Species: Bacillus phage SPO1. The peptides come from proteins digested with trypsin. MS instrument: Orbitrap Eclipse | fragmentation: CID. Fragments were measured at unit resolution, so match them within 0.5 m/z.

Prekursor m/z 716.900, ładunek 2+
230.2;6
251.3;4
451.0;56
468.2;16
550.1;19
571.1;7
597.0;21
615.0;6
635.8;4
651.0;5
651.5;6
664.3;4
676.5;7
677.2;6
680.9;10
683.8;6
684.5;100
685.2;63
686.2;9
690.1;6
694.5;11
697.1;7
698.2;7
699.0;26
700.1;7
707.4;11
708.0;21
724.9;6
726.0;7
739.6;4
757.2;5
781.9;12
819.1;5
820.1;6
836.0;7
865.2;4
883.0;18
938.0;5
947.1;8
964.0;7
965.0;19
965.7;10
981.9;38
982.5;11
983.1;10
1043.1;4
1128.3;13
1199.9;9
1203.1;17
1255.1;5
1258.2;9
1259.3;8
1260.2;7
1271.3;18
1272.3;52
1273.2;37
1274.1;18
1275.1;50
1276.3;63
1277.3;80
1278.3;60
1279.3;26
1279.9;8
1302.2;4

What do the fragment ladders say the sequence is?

Precursor m/z = 716.900, charge = 2+, neutral mass = 1431.785 Da.

y-ion ladder, read starting at the C-terminus, from H2O plus a proton (19.018):
y1 451.0: +432.0 = K(+304.21)
y2 550.1: +99.1 = V
y3 651.0: +100.9 = T
Interval from the last y ion to the full peptide (MH+): 781.8 = a gap of unknown composition

Starting from a proton (1.007), the b series reads from the N-terminus:
b1 468.2: +467.2 = possibly Y, after taking off the terminal +304.21
b2 597.0: +128.8 = E
b3 724.9: +127.9 = Q
b4 781.9: +57.0 = G
b5 883.0: +101.1 = T
From the final b ion to the full peptide (MH+, water subtracted): 531.8 = maybe K(+304.21) + V; order not shown

What the steps support is [467.2 Da]EQGTVK[+304.2071]; they leave the rest open.

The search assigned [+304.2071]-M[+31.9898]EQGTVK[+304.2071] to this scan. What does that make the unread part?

Gap 467.2 -> [+304.2071]-M[+31.9898] (467.237)
The whole peptide comes to 1431.789 Da, against 1431.785 measured.

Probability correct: 90%
Identified fragments: y1 = 451.0; b1 = 468.2; y2 = 550.1; b2 = 597.0; y3 = 651.0; y4-H2O = 690.1; a3 = 697.1; b3 = 724.9; b4 = 781.9; y5-NH3 = 819.1; b5-H2O = 865.2; b5 = 883.0; y6-H2O = 947.1